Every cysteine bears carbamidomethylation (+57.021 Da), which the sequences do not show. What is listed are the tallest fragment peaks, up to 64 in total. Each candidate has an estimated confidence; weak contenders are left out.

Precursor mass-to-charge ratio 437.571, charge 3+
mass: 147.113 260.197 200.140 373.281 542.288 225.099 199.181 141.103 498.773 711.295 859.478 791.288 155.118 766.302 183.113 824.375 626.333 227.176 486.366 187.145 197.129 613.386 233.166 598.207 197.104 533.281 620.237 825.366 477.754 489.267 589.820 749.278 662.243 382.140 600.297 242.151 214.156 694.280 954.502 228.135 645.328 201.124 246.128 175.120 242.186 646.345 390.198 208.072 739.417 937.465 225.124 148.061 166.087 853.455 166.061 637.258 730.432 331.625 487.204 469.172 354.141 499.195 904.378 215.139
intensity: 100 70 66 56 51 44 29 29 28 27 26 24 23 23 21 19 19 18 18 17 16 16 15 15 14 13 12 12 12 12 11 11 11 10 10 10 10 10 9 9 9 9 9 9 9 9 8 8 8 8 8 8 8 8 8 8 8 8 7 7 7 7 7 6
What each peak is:
147.113,y_1
260.197,y_2
373.281,y_3
187.145,y_3++
486.366,y_4
730.432,y_6
859.478,y_7
498.773,y_8++
542.288,y_9++
228.135,b_2
242.186,y_2-H2O
533.281,y_9-H2O++
589.820,y_10-H2O++
200.140,a_2
183.113,IS-H2O internal
197.104,SH-CO internal
199.181,II-CO internal
201.124,IS internal
225.099,SH internal
227.176,II internal
354.141,SHE internal
469.172,SHED internal
487.204,EDEI internal
Likeliest peptide: NISHEDEIILK
Confidence: confident, 99%
Elemental formula: C57H95N15O20
Explained intensity: 56%
Bond coverage: 8 of 10
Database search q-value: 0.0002
Measured neutral mass: 1309.691 Da
Looks chimeric with: IQLTNIHVNEK, charge 3, m/z 436.91; its peaks: b_2 242.151, y_3 390.198, y_4 489.267, y_7 853.455, y_8 954.502

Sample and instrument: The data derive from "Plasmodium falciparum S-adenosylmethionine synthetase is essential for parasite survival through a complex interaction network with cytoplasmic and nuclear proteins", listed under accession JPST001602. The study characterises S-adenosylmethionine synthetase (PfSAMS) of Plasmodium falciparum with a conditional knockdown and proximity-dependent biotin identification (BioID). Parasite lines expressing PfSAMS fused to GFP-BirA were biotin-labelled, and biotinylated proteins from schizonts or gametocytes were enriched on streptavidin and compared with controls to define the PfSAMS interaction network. Recorded for this sample: organism: Plasmodium falciparum; strain: NF54; extract: streptavidin pull-down of biotinylated proteins; method: nanoLC-MS/MS Orbitrap Exploris 480 DDA positive mode. The proteins had been digested by trypsin. Frag. method: HCD.